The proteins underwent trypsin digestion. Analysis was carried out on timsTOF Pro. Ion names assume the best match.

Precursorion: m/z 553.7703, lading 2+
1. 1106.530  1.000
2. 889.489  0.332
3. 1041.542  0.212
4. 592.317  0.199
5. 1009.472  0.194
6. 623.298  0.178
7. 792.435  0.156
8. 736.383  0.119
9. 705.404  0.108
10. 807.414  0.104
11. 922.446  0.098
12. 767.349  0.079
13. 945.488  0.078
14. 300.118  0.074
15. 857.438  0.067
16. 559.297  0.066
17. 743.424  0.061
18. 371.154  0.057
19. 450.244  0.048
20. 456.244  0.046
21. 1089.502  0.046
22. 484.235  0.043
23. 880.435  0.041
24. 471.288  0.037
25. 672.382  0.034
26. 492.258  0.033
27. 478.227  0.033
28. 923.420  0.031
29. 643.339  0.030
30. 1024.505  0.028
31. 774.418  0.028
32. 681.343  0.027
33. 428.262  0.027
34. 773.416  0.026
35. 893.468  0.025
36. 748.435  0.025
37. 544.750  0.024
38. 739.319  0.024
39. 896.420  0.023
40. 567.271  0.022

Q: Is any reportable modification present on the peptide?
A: Yes, the following: oxidation on M7.

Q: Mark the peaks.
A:
300.118	b3
371.154	b4
428.262	y4-CH4SO
456.244	a5
484.235	b5
492.258	y4
559.297	y5-CH4SO
623.298	y5
672.382	y6-CH4SO
736.383	y6
743.424	y7-CH4SO
807.414	y7
922.446	y8
1009.472	y9
1106.530	precursor

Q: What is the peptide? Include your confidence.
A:
  PSDALMM[Oxidation]AVR (probable, 95%)

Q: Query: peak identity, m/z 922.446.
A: The peak at m/z 922.446 is the ion y8, which here means the last 8 residues (DALMMAVR), charge 1+.

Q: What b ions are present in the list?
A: b3, b4 and b5.